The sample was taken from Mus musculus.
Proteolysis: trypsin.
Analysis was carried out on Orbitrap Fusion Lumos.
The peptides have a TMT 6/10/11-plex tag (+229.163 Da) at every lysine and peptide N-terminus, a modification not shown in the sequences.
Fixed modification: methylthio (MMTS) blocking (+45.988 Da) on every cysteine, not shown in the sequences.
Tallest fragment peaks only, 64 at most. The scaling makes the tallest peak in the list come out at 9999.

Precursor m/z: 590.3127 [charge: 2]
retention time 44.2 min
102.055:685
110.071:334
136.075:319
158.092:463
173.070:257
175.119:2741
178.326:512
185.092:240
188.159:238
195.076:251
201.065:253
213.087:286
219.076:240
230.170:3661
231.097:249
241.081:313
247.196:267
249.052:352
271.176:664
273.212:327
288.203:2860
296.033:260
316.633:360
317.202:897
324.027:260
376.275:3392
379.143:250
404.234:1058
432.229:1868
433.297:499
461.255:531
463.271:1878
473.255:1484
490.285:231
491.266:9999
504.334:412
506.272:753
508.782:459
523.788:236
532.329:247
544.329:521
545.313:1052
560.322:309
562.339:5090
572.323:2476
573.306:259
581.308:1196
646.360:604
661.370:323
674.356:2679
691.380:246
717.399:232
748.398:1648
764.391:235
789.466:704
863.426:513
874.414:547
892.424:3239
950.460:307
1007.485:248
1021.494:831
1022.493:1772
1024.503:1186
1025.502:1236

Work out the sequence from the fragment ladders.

The precursor's neutral mass is 1178.611 Da, given m/z 590.3127 and charge 2+.

y series, C-terminal end first, starting from the mass of water plus a proton (19.018):
y1 175.119: +156.101 = R
y2 288.203: +113.084 = L/I
y 506.272: +218.069 = a gap that fits A + M(+15.99), or M + S (order open)
y 748.398: +242.126 = a gap that fits E + L/I (order open)
y 863.426: +115.028 = D
Gap from the last y ion to MH+: 316.19 = S with the terminal +229.16

The b series is read from the N-terminus and starts from a proton (1.007):
b1 317.202: +316.195 = S with the terminal +229.16
b2 432.229: +115.027 = D
b3 545.313: +113.084 = L/I
b4 674.356: +129.043 = E
b 892.424: +218.068 = a gap that fits A + M(+15.99), or M + S (order open)
Interval from the last b ion to the full peptide (MH+ less H2O): 269.18 = a gap that fits L/I + R (order open)

These singly charged ions give only part of the sequence: SDLE<gap 218.068>LR. L is written for L/I.

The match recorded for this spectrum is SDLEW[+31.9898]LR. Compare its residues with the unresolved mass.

218.068 Da is W[+31.9898], whose residues add up to 218.069.
Calculated mass 1178.613 Da; observed 1178.611 Da.

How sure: 0.90
Marked peaks: 175.12 [y1]; 288.20 [y2]; 506.27 [y3]; 748.40 [y5]; 863.43 [y6]; 317.20 [b1]; 432.23 [b2]; 545.31 [b3]; 674.36 [b4]; 892.42 [b5]; 158.09 [y1-NH3]; 271.18 [y2-NH3]; 874.41 [b5-H2O]; 404.23 [a2]; 646.36 [a4]; 581.31 [prec-H2O^2]; 102.06 [E immonium]; 230.17 [whole tag]